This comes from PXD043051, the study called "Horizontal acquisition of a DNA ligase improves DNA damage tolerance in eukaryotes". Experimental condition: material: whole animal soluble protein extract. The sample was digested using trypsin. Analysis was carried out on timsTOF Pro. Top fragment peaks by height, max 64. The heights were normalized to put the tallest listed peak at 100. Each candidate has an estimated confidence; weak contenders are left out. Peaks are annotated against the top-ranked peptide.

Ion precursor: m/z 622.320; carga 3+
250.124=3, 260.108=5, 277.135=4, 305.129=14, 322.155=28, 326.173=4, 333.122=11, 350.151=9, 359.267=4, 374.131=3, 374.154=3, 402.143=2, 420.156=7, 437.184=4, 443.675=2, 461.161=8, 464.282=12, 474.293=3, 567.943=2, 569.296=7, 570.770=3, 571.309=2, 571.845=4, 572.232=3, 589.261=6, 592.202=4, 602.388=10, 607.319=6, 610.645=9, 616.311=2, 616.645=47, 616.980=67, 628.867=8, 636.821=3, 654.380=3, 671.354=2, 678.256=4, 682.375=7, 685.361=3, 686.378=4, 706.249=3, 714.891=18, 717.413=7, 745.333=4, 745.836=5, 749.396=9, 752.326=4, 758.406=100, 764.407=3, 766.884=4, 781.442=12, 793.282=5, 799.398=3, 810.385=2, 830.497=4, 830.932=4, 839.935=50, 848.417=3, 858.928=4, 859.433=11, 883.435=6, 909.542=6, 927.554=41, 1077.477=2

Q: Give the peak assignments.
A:
y3 +LVK: 359.267
y4 +N[Deamidated]: 474.293
y5 +K: 602.388
y6 +D: 717.413
y7 +I: 830.497
y8 +P: 927.554
y8++: 464.282
y10++ +SK: 571.845
y11++ +N: 628.867
y12++ +D: 686.378
y13++ +G: 714.891
y14++ +S: 758.406
y15++ +Y: 839.935
b2 +WY: 350.151
b3 +S: 437.184
b14++: 810.385
y8-H2O: 909.542
y14-H2O++: 749.396
y15-H2O++: 830.932
b6-NH3: 706.249
b7-NH3: 793.282
b13-NH3++: 745.333
a2: 322.155
prec-H2O+++: 616.311
prec-NH3+++: 616.645
internal-PID: 326.173
internal-SGDN: 374.131
internal-PIDKN[Deamidated]: 569.296
internal-PIDKN[Deamidated]L: 682.375
prec-NH3+++ M+1: 616.980
b13-NH3++ M+1: 745.836

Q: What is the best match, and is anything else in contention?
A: WYSGDNSKPIDKN[Deamidated]LVK
Assignment confidence: 0.99

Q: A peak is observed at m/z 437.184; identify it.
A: m/z 437.184 is assigned as b3, that is, the first 3 residues (WYS), charge 1+.

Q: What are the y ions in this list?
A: y3, y4, y5, y6, y7, y8, y10, y11, y12, y13, y14 and y15.